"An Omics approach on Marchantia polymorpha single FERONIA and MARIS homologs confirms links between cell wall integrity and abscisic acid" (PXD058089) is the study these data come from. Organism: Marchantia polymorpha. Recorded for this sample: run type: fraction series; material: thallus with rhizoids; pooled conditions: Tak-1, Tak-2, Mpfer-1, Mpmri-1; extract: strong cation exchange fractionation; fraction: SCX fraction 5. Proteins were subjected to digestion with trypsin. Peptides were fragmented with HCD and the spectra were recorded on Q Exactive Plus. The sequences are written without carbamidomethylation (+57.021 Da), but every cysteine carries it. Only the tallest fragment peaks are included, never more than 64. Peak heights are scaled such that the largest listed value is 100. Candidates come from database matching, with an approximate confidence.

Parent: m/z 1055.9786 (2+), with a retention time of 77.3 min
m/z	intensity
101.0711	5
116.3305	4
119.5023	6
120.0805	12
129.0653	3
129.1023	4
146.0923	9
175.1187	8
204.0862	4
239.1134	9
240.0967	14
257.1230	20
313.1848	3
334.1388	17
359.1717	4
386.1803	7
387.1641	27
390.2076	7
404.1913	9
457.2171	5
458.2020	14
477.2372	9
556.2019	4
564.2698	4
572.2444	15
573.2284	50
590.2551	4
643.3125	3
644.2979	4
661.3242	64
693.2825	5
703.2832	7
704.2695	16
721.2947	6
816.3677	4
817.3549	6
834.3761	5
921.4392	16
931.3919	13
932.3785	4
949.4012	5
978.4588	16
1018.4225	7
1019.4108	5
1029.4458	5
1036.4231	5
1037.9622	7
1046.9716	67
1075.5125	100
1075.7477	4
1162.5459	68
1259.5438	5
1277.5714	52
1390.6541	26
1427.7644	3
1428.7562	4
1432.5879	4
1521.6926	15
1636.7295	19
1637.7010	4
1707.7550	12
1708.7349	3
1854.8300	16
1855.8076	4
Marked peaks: y1 +R at 175.1187 | y3 +SQ at 390.2076 | y4 +S at 477.2372 | y5 +S at 564.2698 | y6 +P at 661.3242 | y8 +PY at 921.4392 | y9 +G at 978.4588 | y10 +P at 1075.5125 | y11 +S at 1162.5459 | y12 +D at 1277.5714 | y13 +L at 1390.6541 | y14 +M at 1521.6926 | y15 +D at 1636.7295 | y16 +A at 1707.7550 | y17 +F at 1854.8300 | b2 +QQ at 257.1230 | b3 +F at 404.1913 | b5 +AD at 590.2551 | b6 +M at 721.2947 | b7 +L at 834.3761 | b8 +D at 949.4012 | y6-H2O at 643.3125 | y6-NH3 at 644.2979 | b2-H2O at 239.1134 | b2-NH3 at 240.0967 | b3-H2O at 386.1803 | b3-NH3 at 387.1641 | b4-H2O at 457.2171 | b4-NH3 at 458.2020 | b5-H2O at 572.2444 | b5-NH3 at 573.2284 | b6-H2O at 703.2832 | b6-NH3 at 704.2695 | b7-H2O at 816.3677 | b7-NH3 at 817.3549 | b8-H2O at 931.3919 | b8-NH3 at 932.3785 | b9-H2O at 1018.4225 | b9-NH3 at 1019.4108 | a1 at 101.0711 | parent-H2O(2+) at 1046.9716 | int FAD at 334.1388 | imm. F at 120.0805
Sequences that fit:
- QQFADMLDSPGPYPSSSQR 0.99
Formula: C90H135N25O32S
Monoisotopic mass: 2109.9426 Da
Precursor error: +0.0 ppm
Share of listed intensity explained: 89%
Source protein: CG-1 domain-containing protein (AXG93_3016s1380, A0A176WCI9)
Organism: Marchantia polymorpha
Measured neutral mass: 2109.943 Da
Stretches of unproven order: P12-Y13, S17-Q18